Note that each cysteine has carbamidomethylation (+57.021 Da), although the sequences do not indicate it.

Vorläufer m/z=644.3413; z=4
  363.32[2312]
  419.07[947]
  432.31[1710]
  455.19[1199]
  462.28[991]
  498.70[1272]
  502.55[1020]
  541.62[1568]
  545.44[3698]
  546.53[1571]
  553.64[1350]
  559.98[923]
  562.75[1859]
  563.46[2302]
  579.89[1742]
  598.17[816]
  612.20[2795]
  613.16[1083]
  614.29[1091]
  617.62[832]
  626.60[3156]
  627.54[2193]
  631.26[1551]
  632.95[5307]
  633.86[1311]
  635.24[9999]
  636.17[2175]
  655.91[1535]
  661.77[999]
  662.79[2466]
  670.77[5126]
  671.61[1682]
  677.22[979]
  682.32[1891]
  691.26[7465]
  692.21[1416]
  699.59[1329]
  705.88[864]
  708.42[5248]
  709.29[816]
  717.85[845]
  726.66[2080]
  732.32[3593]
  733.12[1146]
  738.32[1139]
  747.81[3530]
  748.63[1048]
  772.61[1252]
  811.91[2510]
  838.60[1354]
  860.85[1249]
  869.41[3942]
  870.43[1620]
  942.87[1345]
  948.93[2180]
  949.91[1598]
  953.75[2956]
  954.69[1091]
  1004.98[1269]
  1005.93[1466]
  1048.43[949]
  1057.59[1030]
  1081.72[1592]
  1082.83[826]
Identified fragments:
mz,ion
363.32,y3
419.07,b8(2+)
462.28,y4
541.62,y9(2+) or b16(3+)
563.46,y5
612.20,b12(2+)
626.60,y11(2+)
662.79,b13(2+)
677.22,y12(2+)
691.26,b14(2+) or y6
726.66,y13(2+)
747.81,b15(2+)
811.91,b16(2+)
838.60,y7
869.41,b17(2+)
942.87,b18(2+)
953.75,y8
954.69,y8 isotope
1081.72,y9
1082.83,y9 isotope
Leading candidate: KSHAEGLLSSLVTGLQDFQTVTDK, confident
Modifications: none
Mass error: +0.9 ppm
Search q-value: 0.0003
From protein: peptidylprolyl isomerase (SELMODRAFT_413851, D8RQF0)
Neutral mass: 2573.336 Da

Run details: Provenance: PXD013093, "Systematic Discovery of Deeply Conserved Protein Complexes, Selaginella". The sample derives from Selaginella moellendorffii. Sample conditions: run type: fraction series; material: green tissue; extract: native protein extract, size exclusion chromatography; fraction: SEC fraction 30. The peptides result from digestion with trypsin. Which instrument? Orbitrap Fusion Lumos. Fragment m/z values are accurate only to about 0.5.